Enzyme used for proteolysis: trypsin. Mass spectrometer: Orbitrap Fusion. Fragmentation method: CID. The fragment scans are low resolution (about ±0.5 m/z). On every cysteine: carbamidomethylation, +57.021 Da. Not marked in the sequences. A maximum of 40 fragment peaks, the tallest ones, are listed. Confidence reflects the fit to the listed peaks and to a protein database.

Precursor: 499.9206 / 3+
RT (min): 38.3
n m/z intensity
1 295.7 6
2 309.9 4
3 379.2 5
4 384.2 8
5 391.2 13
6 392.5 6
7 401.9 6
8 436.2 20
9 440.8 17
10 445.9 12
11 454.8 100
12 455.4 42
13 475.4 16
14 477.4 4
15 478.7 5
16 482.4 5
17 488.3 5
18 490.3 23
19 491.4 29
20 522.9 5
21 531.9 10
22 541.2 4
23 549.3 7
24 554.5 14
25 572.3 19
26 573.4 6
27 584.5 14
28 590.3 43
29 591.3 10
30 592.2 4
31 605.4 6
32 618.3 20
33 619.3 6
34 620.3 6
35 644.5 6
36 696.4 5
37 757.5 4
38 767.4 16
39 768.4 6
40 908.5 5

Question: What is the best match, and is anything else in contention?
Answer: THHTLPDFIM[+15.9949]NR [confident]

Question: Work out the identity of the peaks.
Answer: 436.2 y3 | 549.3 y4 | 696.4 y5 | 908.5 y7 | 454.8 y7^2 | 477.4 b4 | 590.3 b5 | 295.7 b5^2 | 401.9 b7^2 | 475.4 b8^2 | 531.9 b9^2 | 605.4 b10^2 | 445.9 y7-18^2 | 572.3 b5-18 | 573.4 b5-18+i | 591.3 b5+i

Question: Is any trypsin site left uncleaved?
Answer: Zero missed sites.